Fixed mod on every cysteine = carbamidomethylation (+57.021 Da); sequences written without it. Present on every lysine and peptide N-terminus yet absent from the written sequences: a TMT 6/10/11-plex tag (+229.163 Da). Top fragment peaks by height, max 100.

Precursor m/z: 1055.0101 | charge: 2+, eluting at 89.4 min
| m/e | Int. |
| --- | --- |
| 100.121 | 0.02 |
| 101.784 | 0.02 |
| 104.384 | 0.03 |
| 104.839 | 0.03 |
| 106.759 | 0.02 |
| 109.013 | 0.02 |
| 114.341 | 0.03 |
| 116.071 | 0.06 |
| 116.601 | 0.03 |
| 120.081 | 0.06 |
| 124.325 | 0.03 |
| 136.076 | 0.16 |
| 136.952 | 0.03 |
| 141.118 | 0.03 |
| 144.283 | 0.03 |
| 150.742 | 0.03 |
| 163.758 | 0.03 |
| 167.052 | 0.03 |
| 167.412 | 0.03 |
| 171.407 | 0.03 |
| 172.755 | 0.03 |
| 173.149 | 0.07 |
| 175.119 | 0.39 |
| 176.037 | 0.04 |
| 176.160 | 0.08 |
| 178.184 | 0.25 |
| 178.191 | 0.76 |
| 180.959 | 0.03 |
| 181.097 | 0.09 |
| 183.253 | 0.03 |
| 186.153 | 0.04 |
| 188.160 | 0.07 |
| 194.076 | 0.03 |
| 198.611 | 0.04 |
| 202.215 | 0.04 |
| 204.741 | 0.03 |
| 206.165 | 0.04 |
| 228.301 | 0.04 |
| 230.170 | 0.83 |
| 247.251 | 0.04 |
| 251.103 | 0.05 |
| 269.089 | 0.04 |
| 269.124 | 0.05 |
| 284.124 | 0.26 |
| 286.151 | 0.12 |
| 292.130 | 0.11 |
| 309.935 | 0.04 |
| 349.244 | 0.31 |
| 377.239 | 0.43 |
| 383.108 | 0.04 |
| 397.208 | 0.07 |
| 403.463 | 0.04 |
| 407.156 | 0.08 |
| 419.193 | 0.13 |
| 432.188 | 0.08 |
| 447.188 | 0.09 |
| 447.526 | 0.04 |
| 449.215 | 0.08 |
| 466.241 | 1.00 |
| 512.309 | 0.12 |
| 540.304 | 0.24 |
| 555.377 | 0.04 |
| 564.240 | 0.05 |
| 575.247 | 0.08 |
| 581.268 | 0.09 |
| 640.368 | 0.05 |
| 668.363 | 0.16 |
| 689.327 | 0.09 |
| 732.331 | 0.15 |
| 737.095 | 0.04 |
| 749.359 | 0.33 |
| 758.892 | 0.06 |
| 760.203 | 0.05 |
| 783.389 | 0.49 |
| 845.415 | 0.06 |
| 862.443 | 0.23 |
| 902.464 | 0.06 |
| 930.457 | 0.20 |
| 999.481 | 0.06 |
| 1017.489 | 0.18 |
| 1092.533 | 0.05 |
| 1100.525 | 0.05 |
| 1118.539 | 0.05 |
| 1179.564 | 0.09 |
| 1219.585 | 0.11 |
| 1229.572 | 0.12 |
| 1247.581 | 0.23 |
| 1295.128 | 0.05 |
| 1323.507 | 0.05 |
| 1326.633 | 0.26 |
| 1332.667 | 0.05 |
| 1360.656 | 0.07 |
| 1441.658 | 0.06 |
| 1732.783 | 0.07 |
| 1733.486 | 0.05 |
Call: FYQDFSTEIPADYQR
Probability correct: 99%
Modifications: only the fixed ones
Elemental formula: C94[13C]4H138N21[15N]O30
Bonds covered: 12 of 14
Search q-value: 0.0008
Protein match: Secretory carrier-associated membrane protein 2 (SCAMP2, O15127)
Species: Homo sapiens
Observed mass: 2108.006 Da
Peptide ends: one end was not made by the enzyme
Peak identities: 120.081 immonium F | 136.076 immonium Y | 175.119 y1 | 230.170 whole tag | 284.124 internal PAD | 286.151 y2-NH3 | 292.130 internal YQ | 349.244 a1 | 377.239 b1 | 397.208 internal IPAD | 407.156 internal YQD | 447.188 internal PADY | 449.215 y3-NH3 | 466.241 y3 | 512.309 a2 | 540.304 b2 | 564.240 y4-NH3 | 575.247 internal PADYQ | 581.268 y4 | 640.368 a3 | 668.363 b3 | 732.331 y6-NH3 | 749.359 y6 | 783.389 b4 | 845.415 y7-NH3 | 862.443 y7 | 902.464 a5 | 930.457 b5 | 999.481 b6-H2O | 1017.489 b6 | 1092.533 y9 | 1100.525 b7-H2O | 1118.539 b7 | 1179.564 y10 | 1219.585 a8 | 1229.572 b8-H2O | 1247.581 b8 | 1326.633 y11 | 1332.667 a9 | 1360.656 b9 | 1441.658 y12 | 1732.783 y14

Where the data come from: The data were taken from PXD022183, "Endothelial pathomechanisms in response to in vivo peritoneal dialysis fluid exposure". Sample origin: Homo sapiens. The protease here was trypsin. Tandem mass spectra were obtained on Q Exactive by means of HCD fragmentation.